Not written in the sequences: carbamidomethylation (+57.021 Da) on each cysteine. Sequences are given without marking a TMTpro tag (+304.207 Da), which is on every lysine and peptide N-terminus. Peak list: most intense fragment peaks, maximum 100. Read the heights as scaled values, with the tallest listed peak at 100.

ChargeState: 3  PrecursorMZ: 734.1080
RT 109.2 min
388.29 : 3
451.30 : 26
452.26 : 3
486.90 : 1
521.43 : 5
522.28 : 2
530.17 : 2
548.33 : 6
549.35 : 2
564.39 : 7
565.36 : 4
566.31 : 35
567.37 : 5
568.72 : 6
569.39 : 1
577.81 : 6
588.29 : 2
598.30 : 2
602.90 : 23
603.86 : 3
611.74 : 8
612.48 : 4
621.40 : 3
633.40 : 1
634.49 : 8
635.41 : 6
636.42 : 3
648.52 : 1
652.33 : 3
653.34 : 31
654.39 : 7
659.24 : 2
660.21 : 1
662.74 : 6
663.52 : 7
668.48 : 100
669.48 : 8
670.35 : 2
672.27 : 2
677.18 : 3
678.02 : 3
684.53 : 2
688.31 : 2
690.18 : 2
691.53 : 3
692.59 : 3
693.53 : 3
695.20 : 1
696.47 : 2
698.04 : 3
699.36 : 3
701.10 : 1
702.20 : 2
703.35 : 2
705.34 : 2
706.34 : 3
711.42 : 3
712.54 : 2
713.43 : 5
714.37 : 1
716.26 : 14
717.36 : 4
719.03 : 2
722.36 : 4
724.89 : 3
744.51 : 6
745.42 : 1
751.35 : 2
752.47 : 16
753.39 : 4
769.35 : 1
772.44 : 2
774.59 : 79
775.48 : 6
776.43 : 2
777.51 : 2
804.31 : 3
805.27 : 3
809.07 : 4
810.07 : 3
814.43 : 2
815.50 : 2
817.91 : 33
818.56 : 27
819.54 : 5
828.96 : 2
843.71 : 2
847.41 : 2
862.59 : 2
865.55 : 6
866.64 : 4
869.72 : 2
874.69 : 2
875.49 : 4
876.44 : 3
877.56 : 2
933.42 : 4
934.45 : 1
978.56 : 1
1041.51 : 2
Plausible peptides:
- ILQIAESYLIVSDK [very high]
Calculated mass: 2199.3012 Da | Precursor mass error: +0.5 ppm | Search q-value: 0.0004 | Organism: Homo sapiens | Neutral mass: 2199.302 Da | Residues the ladder does not order: I1-I4, A5-Y8
Fragment annotation: 451.30 = y1; 452.26 = y1 M+1; 548.33 = y2-H2O; 549.35 = y2-H2O M+1; 566.31 = y2; 567.37 = y2 M+1; 602.90 = b8-H2O^2+; 611.74 = b8^2+; 653.34 = y3; 654.39 = y3 M+1; 668.48 = b9^2+; 752.47 = y4; 753.39 = y4 M+1; 772.44 = b4; 774.59 = b11^2+; 817.91 = b12^2+; 865.55 = y5; 866.64 = y5 M+1

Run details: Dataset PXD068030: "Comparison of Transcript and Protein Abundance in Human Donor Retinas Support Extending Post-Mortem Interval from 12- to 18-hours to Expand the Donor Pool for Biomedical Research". The biological material was derived from Homo sapiens. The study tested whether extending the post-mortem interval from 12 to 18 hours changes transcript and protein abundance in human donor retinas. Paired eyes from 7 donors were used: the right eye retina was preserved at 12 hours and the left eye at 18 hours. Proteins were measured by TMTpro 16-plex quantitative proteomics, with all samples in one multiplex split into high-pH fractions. Recorded for this sample: material: retina (macular punch inferior to fovea); mixed in multiplex: post-mortem interval 12 h and 18 h, 7 donors; fraction: high pH fraction 34% acetonitrile. The digestion used trypsin. For these measurements the instrument was Orbitrap Eclipse and fragmentation was done by CID. Fragment tolerance: 0.5 m/z.